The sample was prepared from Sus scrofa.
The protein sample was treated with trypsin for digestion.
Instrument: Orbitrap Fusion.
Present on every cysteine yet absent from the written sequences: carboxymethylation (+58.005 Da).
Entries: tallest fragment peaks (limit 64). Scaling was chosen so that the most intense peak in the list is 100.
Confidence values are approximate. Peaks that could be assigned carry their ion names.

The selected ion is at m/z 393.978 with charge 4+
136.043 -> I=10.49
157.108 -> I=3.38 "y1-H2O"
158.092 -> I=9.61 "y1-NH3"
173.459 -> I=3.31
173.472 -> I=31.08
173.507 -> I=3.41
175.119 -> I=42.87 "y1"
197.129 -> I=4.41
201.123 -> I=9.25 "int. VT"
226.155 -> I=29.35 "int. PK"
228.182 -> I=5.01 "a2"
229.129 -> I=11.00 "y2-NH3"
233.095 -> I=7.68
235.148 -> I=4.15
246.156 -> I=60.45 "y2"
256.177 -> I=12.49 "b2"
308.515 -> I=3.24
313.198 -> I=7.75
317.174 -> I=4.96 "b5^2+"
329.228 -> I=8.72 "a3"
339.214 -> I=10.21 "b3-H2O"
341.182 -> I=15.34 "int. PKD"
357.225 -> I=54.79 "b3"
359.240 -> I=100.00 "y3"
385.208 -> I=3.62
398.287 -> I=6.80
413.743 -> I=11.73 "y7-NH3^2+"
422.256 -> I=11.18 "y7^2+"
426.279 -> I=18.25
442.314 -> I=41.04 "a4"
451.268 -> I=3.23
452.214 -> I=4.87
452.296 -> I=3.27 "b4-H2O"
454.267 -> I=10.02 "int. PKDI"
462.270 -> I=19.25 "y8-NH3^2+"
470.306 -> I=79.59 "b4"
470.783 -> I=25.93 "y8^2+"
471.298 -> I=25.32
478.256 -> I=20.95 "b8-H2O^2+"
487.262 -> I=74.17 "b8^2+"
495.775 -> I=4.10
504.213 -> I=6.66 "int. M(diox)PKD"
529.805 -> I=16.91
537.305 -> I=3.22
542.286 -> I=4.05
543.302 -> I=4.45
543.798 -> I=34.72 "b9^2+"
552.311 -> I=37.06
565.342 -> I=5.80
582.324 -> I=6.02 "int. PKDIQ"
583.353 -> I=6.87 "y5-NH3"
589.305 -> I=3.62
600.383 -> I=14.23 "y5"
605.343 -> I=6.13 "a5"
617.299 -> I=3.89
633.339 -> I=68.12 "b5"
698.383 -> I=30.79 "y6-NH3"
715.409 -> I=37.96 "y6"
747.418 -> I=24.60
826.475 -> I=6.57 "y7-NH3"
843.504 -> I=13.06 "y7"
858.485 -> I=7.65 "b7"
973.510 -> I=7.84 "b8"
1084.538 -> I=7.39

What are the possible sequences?
RVTIM(diox)PKDIQLAR - 0.90

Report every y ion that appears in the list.
y1, y2, y3, y5, y6, y7 and y8.

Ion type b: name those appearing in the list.
b2, b3, b4, b5, b7, b8 and b9.

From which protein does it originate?
Histone H3.3 (H3-3A, Q71LE2), residues 117 to 129; the same sequence is also encoded elsewhere (other genes: 25).

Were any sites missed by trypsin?
2, on the C-terminal side of R1 and K7.